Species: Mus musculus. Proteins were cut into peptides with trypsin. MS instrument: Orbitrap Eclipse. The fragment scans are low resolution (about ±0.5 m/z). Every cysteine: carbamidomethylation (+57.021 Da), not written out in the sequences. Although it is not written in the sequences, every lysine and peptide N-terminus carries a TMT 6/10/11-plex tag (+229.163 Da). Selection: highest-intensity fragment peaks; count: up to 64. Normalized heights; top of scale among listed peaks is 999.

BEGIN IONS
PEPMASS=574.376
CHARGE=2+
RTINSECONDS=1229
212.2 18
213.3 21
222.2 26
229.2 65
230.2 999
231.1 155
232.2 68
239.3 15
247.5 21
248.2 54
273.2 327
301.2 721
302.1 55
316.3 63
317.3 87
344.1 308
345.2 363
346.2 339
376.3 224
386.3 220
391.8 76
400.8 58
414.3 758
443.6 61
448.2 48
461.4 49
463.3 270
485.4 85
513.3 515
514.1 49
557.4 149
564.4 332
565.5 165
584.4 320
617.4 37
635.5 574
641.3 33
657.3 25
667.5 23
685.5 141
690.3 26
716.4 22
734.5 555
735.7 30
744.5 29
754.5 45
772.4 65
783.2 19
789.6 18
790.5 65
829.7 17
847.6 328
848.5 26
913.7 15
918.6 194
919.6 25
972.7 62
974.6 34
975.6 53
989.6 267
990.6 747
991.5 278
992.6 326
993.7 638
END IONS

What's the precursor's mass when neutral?
1146.737 Da [(m/z − 1.00728) × 2].

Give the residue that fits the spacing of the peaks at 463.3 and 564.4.
The residue mass of threonine (T) is 101.0, which matches the gap of 101.1.

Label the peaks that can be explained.
376.3 = y1; 463.3 = y2; 564.4 = y3; 635.5 = y4; 734.5 = y5; 847.6 = y6; 301.2 = b1; 414.3 = b2; 513.3 = b3; 584.4 = b4; 685.5 = b5; 772.4 = b6; 617.4 = y4-H2O; 716.4 = y5-H2O; 667.5 = b5-H2O; 754.5 = b6-H2O; 273.2 = a1; 386.3 = a2; 485.4 = a3; 744.5 = a6; 848.5 = y6 isotope

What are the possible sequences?
AIVATSK (0.99)

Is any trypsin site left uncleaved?
Zero.

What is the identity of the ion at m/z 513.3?
The peak at m/z 513.3 is assigned to b3, which represents the first 3 residues (AIV), charge 1+.

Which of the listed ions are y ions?
y1, y2, y3, y4, y5 and y6.

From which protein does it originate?
Platelet endothelial cell adhesion molecule (Pecam1, Q08481), residues 266 to 272.